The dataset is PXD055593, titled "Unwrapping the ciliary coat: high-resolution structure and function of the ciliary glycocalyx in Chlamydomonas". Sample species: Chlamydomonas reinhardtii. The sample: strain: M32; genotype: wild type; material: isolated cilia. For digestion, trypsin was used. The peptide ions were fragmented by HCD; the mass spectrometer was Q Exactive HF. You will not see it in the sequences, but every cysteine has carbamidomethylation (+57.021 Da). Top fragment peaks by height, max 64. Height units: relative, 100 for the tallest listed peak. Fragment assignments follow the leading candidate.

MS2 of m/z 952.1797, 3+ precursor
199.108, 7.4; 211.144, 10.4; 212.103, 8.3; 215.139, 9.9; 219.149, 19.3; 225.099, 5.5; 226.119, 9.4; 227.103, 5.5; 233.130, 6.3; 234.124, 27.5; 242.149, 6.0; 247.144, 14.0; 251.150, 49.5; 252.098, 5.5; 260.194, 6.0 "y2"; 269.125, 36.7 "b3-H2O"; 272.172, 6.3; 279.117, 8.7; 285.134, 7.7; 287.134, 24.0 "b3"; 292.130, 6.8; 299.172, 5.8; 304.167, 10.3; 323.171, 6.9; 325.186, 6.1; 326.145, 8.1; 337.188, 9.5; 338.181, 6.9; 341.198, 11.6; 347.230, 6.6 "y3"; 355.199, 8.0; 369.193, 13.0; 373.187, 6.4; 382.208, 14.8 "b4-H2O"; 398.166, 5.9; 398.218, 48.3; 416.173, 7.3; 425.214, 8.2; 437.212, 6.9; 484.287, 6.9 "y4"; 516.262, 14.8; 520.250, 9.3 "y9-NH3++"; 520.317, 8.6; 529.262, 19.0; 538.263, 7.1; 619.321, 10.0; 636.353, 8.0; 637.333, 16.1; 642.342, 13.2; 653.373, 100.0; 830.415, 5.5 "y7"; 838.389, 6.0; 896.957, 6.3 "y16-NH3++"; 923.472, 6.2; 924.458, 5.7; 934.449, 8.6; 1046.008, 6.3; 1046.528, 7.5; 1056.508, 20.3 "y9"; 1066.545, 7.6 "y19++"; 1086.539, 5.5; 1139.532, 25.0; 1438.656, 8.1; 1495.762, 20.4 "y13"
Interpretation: GQTLLPLPPQNTVPTLQPEQSMHSLK
Certainty: 0.90
PTMs: none
Formula: C126H208N34O39S
Monoisotopic mass: 2853.5059 Da
Precursor mass error: +4.0 ppm
Matched intensity: 20%
Cleavages seen: 8 of 25
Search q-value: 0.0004
Measured neutral mass: 2853.517 Da
Residues whose order the peaks leave open: G1-T3, L4-L7, P8-V13, P14-Q17, P18-E19, Q20-M22, L25-K26